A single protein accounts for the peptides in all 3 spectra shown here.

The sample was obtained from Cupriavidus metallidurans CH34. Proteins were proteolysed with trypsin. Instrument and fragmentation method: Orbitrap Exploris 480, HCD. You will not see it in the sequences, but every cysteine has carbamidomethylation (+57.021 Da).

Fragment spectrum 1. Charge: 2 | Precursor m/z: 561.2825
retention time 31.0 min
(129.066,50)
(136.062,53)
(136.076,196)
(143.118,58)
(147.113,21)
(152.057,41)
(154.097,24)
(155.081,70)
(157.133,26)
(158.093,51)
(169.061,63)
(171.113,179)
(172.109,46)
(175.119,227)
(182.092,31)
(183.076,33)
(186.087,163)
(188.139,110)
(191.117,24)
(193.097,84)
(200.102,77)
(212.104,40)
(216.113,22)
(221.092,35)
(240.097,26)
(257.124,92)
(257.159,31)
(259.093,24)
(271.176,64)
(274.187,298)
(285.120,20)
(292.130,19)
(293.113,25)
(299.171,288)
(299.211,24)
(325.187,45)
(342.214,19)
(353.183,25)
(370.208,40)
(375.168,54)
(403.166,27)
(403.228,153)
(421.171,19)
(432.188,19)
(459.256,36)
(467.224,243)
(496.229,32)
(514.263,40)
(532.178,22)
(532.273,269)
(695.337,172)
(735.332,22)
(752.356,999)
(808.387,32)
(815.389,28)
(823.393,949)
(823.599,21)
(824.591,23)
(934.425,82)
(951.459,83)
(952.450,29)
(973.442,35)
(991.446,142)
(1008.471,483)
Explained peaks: y1 175.119; y2 274.187; y3 403.228; y4 532.273; y5 695.337; y6 752.356; y7 823.393; y8 951.459; y9 1008.471; b2 171.113; b3 299.171; b4 370.208; y1-17 158.093; y2-17 257.159; y4-18 514.263; y6-17 735.332; y8-17 934.425; y8-18^2 467.224; y9-17 991.446; y9-17^2 496.229; b4-17 353.183; a2 143.118; a3 271.176; a4 342.214; internal AG 129.066; internal QA-28 172.109; internal GQ 186.087; internal GY-28 193.097; internal QA 200.102; internal GY 221.092; internal GQA 257.124; internal EE 259.093; internal AGY 292.130; internal YE 293.113; internal AGYE 421.171; imm. Y 136.076
Candidate sequences:
1. LGQAGYEEVR [99%]

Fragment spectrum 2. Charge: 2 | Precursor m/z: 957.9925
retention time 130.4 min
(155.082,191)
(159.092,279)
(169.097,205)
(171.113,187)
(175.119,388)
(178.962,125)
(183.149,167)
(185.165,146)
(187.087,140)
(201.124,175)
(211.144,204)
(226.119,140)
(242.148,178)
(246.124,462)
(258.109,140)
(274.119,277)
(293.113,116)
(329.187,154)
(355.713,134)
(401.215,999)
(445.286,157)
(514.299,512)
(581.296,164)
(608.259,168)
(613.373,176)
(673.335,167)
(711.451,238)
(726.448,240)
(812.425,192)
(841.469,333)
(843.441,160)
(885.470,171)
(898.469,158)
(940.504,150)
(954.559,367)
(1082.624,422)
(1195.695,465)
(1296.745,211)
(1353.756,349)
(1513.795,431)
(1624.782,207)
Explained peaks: y1 175.119; y3 401.215; y4 514.299; y5 613.373; y6 726.448; y7 841.469; y8 954.559; y9 1082.624; y10 1195.695; y11 1296.745; y12 1353.756; y13 1513.795; b2 274.119; y14-18^2 812.425; a2 246.124; internal LP-28 183.149; internal LP 211.144; internal LQ 242.148; imm. W 159.092
Candidate sequences:
1. SWQCGTLQLDLVLPER [99%]

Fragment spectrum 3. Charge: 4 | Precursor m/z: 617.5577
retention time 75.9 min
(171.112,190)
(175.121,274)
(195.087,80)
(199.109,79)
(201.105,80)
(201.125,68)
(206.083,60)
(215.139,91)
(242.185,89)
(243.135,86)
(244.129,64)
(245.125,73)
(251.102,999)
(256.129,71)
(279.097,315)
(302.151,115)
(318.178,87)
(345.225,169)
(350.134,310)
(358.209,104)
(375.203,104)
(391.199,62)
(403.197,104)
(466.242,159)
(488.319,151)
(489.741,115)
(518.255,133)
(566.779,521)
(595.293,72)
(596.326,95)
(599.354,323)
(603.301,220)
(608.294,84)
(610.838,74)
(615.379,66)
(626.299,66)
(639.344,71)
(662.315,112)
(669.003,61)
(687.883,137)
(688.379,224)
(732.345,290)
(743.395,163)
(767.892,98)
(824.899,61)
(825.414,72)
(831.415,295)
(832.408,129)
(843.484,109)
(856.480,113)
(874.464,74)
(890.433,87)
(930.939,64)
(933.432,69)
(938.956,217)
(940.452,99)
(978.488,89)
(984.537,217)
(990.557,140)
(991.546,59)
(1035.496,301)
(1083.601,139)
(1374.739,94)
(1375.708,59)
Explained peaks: y1 175.121; y3 345.225; y5 596.326; y6 743.395; y7 856.480; y8 984.537; y9 1083.601; y10^2 610.838; y11^2 639.344; y12 1374.739; y12^2 687.883; y13^2 767.892; y14^2 824.899; y15^2 890.433; y16^2 938.956; y16^3 626.299; y17^3 669.003; b2 279.097; b3 350.134; b6 688.379; b8 933.432; a2 251.102; internal GL 171.112; internal GH 195.087; internal IK 242.185; internal IFN 375.203
Candidate sequences:
1. DYAIKPMNCPGHVQIFNHGLR [99%]

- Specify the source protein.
  Threonine--tRNA ligase (thrS, Q1LP80).

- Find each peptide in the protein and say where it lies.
  LGQAGYEEVR (312-321), DYAIKPMNCPGHVQIFNHGLR (353-373), SWQCGTLQLDLVLPER (504-519).

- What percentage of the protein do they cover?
  They account for 47 of the protein's 663 residues (7%).